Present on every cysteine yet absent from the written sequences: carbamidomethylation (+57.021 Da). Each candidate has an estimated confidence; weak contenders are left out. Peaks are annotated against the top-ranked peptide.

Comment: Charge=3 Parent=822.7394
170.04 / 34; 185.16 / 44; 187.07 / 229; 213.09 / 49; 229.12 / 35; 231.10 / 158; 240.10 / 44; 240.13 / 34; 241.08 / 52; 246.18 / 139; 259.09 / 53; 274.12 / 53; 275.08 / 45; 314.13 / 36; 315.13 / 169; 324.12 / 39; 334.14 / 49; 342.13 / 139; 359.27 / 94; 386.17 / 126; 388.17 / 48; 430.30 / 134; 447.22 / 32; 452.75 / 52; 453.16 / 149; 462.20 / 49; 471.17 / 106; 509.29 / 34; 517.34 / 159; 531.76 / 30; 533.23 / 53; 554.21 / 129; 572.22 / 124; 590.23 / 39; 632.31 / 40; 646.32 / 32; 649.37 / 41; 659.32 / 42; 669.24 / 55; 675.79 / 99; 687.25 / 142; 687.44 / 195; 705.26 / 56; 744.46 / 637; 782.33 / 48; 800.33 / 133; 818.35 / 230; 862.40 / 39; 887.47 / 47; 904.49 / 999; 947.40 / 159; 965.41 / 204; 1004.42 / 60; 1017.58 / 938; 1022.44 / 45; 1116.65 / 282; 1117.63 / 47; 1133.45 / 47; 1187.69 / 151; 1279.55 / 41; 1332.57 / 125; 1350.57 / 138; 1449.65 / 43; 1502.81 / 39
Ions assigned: 187.07 [GE internal]; 229.12 [DL internal]; 231.10 [a2]; 241.08 [b2-H2O]; 246.18 [y2]; 259.09 [b2]; 274.12 [LC internal]; 275.08 [CGG internal]; 315.13 [GEQ internal]; 334.14 [FGE internal]; 342.13 [b3-H2O]; 359.27 [y3]; 386.17 [GEQA internal]; 388.17 [LCGG internal]; 430.30 [y4]; 447.22 [LFGE internal]; 452.75 [y9^2]; 462.20 [FGEQ internal]; 471.17 [b4-H2O]; 509.29 [y10^2]; 517.34 [y5]; 572.22 [b5-H2O]; 590.23 [b5]; 649.37 [y13-H2O^2]; 687.25 [b6-H2O]; 687.44 [y7]; 705.26 [b6]; 744.46 [y8]; 800.33 [b7-H2O]; 818.35 [b7]; 887.47 [y9-NH3]; 904.49 [y9]; 947.40 [b8-H2O]; 965.41 [b8]; 1004.42 [b9-H2O]; 1017.58 [y10]; 1022.44 [b9]; 1116.65 [y11]; 1133.45 [b10-H2O]; 1187.69 [y12]; 1279.55 [b11]; 1332.57 [b12-H2O]; 1350.57 [b12]; 1449.65 [b13]
Best match: EETETDLFGEQAVLCGGLSALVK
Probability correct: 99%
Also possible: none
Modifications: only the fixed ones
Molecular formula: C106H172N26O39S
Theoretical neutral mass: 2465.1996 Da
Precursor mass error: -1.3 ppm
Explained intensity: 86%
Backbone bonds with an ion: 16 of 22
Protein: Ketol-acid reductoisomerase (NADP(+)) (ilvC, P37253)
Location: 185-207
Measured neutral mass: 2465.196 Da

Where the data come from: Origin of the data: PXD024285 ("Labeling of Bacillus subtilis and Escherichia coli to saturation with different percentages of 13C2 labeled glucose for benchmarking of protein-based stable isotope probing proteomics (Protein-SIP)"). Species in the dataset: Escherichia coli and Bacillus subtilis subsp. subtilis 6051-HGW. Proteins were subjected to digestion with trypsin. Tandem mass spectra were obtained on Q Exactive Plus by means of HCD fragmentation.